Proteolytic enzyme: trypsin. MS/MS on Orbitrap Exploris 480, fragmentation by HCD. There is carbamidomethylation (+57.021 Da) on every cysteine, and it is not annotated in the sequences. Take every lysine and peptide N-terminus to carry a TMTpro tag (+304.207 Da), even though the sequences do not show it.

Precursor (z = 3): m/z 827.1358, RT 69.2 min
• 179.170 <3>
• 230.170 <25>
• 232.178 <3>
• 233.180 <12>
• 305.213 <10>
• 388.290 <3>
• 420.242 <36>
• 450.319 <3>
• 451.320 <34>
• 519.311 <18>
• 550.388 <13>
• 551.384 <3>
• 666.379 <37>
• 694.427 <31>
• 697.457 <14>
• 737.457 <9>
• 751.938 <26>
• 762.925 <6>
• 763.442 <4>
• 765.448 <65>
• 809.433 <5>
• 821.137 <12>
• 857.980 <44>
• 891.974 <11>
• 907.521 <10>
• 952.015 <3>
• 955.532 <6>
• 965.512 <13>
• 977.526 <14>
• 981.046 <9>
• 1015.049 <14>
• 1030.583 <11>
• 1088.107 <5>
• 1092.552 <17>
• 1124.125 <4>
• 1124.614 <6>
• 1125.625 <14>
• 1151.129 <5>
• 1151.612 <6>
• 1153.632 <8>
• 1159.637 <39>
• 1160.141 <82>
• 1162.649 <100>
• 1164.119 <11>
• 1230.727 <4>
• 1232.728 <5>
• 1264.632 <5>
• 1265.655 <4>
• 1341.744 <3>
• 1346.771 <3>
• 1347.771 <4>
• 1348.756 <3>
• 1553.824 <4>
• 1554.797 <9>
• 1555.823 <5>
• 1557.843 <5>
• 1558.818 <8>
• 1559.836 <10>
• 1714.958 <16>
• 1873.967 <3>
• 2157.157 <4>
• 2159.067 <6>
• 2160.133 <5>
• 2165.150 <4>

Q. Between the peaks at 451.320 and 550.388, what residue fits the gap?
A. The gap equals 99.068 and corresponds to valine (V), which has a residue mass of 99.068.

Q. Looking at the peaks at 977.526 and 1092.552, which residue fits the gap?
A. The distance between the peaks is 115.026, which fits the residue mass of aspartate (D), 115.027.

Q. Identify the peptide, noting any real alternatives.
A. DVFVPDDKQ(deam)EFVK (highly likely, 95%)

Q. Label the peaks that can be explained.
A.
451.320,y1
550.388,y2
697.457,y3
955.532,y5
694.427,y6^2
751.938,y7^2
1714.958,y9
857.980,y9^2
907.521,y10^2
981.046,y11^2
1030.583,y12^2
420.242,b1
519.311,b2
666.379,b3
765.448,b4
977.526,b6
1092.552,b7
762.925,b8^2
891.974,b10^2
965.512,b11^2
1015.049,b12^2
737.457,a4
821.137,parent-18^3
305.213,intact tag
551.384,y2 iso1

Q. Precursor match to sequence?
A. That is an error of +1.1 ppm, since the calculated m/z is 827.1349.

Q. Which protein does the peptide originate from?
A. Myosin-7 (MYH7, P12883), residues 36 to 48.

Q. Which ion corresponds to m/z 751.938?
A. The signal at m/z 751.938 is annotated y7^2: the last 7 residues (DKQEFVK), charge 2+.

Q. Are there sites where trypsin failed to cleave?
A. 1 skipped, after K8.